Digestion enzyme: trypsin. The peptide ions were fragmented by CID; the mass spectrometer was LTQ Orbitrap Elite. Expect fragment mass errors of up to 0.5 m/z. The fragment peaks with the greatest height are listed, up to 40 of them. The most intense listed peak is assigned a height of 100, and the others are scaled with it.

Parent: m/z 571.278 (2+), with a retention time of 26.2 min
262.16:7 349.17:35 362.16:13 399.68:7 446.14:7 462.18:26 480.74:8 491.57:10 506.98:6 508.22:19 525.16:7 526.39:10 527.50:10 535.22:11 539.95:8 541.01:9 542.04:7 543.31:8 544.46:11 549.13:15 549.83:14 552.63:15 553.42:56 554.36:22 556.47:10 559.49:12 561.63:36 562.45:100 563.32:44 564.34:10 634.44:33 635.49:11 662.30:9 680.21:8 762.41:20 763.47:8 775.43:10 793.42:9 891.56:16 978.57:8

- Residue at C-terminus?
  Arginine [R].

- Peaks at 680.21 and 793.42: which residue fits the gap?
  The residue mass of leucine or isoleucine (L/I) is 113.08, which matches the gap of 113.21.

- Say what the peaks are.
  262.16 → y_2
349.17 → y_3
462.18 → y_4
563.32 → y_5
634.44 → y_6
762.41 → y_7
891.56 → y_8
446.14 → y_8 2+
978.57 → y_9
508.22 → b_4
680.21 → b_6
793.42 → b_7
362.16 → b_3-H2O
662.30 → b_6-H2O
775.43 → b_7-H2O
562.45 → parent-H2O 2+
564.34 → y_5 isotope
635.49 → y_6 isotope
763.47 → y_7 isotope

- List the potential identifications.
  * YSEQATLSSR, 99%